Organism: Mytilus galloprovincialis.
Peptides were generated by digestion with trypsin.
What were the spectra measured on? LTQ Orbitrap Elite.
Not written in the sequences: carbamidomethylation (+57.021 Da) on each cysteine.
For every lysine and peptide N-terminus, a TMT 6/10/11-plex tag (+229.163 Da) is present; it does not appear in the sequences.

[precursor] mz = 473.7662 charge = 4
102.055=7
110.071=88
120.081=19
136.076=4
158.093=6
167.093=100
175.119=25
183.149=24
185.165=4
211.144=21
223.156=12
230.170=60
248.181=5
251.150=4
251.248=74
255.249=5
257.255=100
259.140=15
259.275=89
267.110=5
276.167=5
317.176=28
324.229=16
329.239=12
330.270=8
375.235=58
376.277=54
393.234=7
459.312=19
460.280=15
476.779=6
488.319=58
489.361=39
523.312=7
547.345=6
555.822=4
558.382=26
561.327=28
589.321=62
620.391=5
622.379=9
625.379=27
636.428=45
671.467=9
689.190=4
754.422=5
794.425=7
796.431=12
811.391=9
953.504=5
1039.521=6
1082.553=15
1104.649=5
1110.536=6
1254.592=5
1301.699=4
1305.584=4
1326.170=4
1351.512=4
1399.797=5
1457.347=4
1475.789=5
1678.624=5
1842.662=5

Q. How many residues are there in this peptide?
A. 11 amino acid residues.

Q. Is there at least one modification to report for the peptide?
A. No reportable modification.

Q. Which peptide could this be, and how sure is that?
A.
1) YSKDWEHIVTR	confident, 99%

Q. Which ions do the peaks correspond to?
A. 175.12 y1 +R, 276.17 y2 +T, 375.24 y3 +V, 488.32 y4 +I, 625.38 y5 +H, 754.42 y6 +E, 393.23 b1 +Y, 476.78 b4++ +SKD, 158.09 y1-NH3, 259.14 y2-NH3, 102.06 E immonium, 110.07 H immonium, 136.08 Y immonium, 230.17 whole tag

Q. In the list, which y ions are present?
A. y1, y2, y3, y4, y5 and y6.

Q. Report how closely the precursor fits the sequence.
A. m/z (calc) = 473.7662; error = 0.0 ppm.

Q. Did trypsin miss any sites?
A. Yes; the enzyme missed 1, after K3.